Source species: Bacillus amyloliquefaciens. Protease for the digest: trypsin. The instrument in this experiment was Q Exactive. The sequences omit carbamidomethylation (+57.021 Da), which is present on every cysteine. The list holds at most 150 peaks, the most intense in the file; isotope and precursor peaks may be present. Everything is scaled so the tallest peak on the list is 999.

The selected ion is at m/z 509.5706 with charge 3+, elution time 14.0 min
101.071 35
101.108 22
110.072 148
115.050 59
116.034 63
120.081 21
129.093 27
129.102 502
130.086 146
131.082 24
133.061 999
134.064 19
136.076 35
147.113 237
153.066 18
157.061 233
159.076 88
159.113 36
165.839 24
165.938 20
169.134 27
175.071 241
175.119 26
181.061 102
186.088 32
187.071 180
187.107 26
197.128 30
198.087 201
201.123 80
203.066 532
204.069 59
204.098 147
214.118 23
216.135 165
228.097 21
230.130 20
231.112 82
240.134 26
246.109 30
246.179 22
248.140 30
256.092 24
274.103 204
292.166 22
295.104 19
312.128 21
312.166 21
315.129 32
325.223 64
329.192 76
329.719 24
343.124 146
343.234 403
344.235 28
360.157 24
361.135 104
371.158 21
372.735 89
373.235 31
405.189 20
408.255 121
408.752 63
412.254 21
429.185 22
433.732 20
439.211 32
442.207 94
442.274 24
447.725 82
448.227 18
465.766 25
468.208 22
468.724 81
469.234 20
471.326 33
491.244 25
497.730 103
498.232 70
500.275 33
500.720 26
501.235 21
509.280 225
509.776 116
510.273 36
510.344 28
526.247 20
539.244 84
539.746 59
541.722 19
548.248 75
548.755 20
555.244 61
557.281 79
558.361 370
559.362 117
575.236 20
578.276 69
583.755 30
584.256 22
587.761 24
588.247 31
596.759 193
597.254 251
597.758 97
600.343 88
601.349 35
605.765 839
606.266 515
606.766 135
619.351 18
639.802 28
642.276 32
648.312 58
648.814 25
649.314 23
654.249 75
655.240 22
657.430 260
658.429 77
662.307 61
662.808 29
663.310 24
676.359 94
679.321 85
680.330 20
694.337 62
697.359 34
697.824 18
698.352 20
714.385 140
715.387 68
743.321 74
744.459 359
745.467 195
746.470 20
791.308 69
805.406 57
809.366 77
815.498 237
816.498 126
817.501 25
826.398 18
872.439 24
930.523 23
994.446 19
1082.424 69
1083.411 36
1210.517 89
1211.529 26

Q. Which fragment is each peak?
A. 133.061 -> y1 | 204.098 -> y2 | 292.166 -> b2 | 557.281 -> b4 | 694.337 -> b5 | 809.366 -> b6 | 405.189 -> b6^2 | 994.446 -> b8 | 497.730 -> b8^2 | 548.248 -> b9^2 | 1210.517 -> b10 | 605.765 -> b10^2 | 662.307 -> b11^2 | 697.824 -> b12^2 | 115.050 -> y1-H2O | 116.034 -> y1-NH3 | 186.088 -> y2-H2O | 187.071 -> y2-NH3 | 539.244 -> b9-H2O^2 | 596.759 -> b10-H2O^2 | 597.254 -> b10-NH3^2 | 101.108 -> a1 | 429.185 -> internal YQH | 101.071 -> imm Q | 110.072 -> imm H | 136.076 -> imm Y | 134.064 -> y1 isotope | 498.232 -> b8^2 isotope | 539.746 -> b9-H2O^2 isotope | 597.758 -> b10-NH3^2 isotope | 606.266 -> b10^2 isotope | 606.766 -> b10^2 2nd isotope | 662.808 -> b11^2 isotope | 663.310 -> b11^2 2nd isotope | 1211.529 -> b10 isotope

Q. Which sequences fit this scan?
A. KYQHHDGQTDIAN
Reliability: 99%